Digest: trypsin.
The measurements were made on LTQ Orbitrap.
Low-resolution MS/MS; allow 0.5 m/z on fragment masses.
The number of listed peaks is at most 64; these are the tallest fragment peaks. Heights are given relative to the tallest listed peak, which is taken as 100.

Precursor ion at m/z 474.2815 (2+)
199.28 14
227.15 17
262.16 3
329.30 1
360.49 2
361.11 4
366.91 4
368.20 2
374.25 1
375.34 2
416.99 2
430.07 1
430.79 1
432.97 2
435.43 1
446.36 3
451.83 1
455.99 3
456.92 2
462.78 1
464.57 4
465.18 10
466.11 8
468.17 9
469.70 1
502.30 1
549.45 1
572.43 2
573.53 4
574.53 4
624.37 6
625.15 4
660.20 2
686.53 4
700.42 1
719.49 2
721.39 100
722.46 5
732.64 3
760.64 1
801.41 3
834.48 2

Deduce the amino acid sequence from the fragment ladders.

The uncharged mass of the precursor at m/z 474.2815 (2+) is 946.548 Da.

From the C-terminus, the y series, with water plus one proton (19.018) as its origin:
y2 262.16: +243.14 = a gap that may be D + K/Q, or E + N, or G + W, or R + S (this step gives no order)
y4 446.36: +184.20 = a gap that may be A + L/I, or P + S (this step gives no order)
y6 721.39: +275.03 = a gap that may be C(+57.02) + D, or F + K/Q, or K/Q + M(+15.99) (this step gives no order)
How far from the last y ion to MH+? 226.17 = a gap that may be E + P, or L/I + L/I (this step gives no order)

b series, read from the N-terminus, starting from a proton (1.007):
b2 227.15: +226.14 = a gap that may be E + P, or L/I + L/I (this step gives no order)
b? 573.53: +346.38 = a gap that may be C(+57.02) + W (this step gives no order)
b? 686.53: +113.00 = L/I
b? 801.41: +114.88 = D
Difference between MH+ less water and the last b ion: 128.14 = K/Q

Given the precursor mass, the b ion at 573.53 and the y ion at 446.36 break bonds that are 71.33 apart: A

Putting the steps together: (226.14 Da)(275.03 Da)ALD(K/Q). This is not a full sequence. Mass does not tell L from I, so L stands for either.

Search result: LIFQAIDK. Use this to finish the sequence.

Gap 226.14 -> LI (226.168)
Gap 275.03 -> FQ (275.127)
Peptide mass: 946.549 Da (calculated).

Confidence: very strong, 99%
Peak annotations: 262.16 = y2+ | 446.36 = y4+ | 721.39 = y6+ | 227.15 = b2+ | 573.53 = b5+ | 686.53 = b6+ | 801.41 = b7+ | 199.28 = a2+ | 465.18 = precursor-H2O++ | 722.46 = y6+ isotope